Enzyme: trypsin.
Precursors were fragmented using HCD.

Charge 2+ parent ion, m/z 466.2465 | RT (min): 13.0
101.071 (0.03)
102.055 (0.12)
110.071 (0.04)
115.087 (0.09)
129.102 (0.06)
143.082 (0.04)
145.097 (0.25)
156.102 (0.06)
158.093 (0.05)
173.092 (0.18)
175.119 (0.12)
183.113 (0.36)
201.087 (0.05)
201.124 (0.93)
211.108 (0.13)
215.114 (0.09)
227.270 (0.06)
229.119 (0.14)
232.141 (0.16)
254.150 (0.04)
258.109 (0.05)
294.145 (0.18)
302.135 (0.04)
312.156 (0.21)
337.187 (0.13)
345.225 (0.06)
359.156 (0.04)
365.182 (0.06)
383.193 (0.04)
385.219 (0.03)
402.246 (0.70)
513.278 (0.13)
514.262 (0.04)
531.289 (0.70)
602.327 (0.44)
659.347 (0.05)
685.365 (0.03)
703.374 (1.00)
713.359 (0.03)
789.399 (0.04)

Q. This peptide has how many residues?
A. Residues: 9.

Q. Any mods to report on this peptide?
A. Negative.

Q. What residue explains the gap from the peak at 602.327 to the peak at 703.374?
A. A difference of 101.047 is observed; it matches threonine (T), residue mass 101.048.

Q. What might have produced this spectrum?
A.
1. EVTAEGIGR - very strong

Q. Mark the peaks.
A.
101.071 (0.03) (none)
102.055 (0.12) (a1+)
110.071 (0.04) (none)
115.087 (0.09) (none)
129.102 (0.06) (none)
143.082 (0.04) (none)
145.097 (0.25) (internal-TA-CO)
156.102 (0.06) (none)
158.093 (0.05) (y1-NH3+)
173.092 (0.18) (internal-TA)
175.119 (0.12) (y1+)
183.113 (0.36) (none)
201.087 (0.05) (internal-AE)
201.124 (0.93) (a2+)
211.108 (0.13) (b2-H2O+)
215.114 (0.09) (y2-NH3+)
227.270 (0.06) (none)
229.119 (0.14) (b2+)
232.141 (0.16) (y2+)
254.150 (0.04) (none)
258.109 (0.05) (internal-AEG)
294.145 (0.18) (none)
302.135 (0.04) (internal-TAE)
312.156 (0.21) (b3-H2O+)
337.187 (0.13) (none)
345.225 (0.06) (y3+)
359.156 (0.04) (internal-TAEG)
365.182 (0.06) (none)
383.193 (0.04) (b4-H2O+)
385.219 (0.03) (y4-NH3+)
402.246 (0.70) (y4+)
513.278 (0.13) (y5-H2O+)
514.262 (0.04) (y5-NH3+)
531.289 (0.70) (y5+)
602.327 (0.44) (y6+)
659.347 (0.05) (none)
685.365 (0.03) (y7-H2O+)
703.374 (1.00) (y7+)
713.359 (0.03) (none)
789.399 (0.04) (none)

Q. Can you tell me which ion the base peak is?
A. It is y7+ at m/z 703.374: the last 7 residues (TAEGIGR), charge 1+.

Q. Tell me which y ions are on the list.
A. y1, y2, y3, y4, y5, y6 and y7.